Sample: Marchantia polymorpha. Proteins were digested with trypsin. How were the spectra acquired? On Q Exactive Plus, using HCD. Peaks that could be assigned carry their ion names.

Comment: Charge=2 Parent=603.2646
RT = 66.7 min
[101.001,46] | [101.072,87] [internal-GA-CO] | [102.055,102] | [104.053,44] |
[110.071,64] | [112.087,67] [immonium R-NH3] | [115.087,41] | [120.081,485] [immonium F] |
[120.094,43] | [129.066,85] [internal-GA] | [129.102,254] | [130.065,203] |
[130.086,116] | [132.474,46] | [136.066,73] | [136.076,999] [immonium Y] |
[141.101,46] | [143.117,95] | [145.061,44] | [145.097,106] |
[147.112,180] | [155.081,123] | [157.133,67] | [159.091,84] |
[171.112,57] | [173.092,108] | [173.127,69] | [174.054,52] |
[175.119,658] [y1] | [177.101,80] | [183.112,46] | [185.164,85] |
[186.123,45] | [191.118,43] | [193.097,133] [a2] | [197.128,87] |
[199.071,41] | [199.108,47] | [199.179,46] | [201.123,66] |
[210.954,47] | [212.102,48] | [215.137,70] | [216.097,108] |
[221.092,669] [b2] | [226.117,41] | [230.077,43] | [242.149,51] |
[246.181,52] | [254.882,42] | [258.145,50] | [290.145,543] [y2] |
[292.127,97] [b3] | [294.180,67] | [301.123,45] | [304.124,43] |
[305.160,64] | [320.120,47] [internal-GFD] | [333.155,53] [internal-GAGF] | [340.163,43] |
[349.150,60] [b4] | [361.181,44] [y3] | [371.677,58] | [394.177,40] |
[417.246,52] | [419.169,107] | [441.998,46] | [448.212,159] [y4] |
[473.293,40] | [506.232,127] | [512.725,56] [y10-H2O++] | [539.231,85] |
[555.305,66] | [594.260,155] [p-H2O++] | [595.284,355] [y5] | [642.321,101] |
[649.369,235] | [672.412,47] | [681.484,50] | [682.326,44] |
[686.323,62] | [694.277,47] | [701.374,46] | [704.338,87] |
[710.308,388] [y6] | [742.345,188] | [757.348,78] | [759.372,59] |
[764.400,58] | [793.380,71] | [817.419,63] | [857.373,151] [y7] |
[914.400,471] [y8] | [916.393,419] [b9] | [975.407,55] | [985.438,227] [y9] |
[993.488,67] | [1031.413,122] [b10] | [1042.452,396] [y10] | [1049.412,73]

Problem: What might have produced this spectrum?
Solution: YGAGFDFSADR
Chance of being right: 99%
Could also be: none in contention

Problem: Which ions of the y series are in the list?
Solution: y1, y2, y3, y4, y5, y6, y7, y8, y9 and y10.

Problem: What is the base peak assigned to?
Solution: Identity of m/z 136.076: immonium Y - the immonium ion of tyrosine.

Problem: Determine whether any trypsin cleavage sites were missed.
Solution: None were missed.

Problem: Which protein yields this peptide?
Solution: NADP-dependent oxidoreductase domain-containing protein (AXG93_1200s1250, A0A176WKV5), residues 92 to 102; the same sequence is also encoded elsewhere (other genes: 1).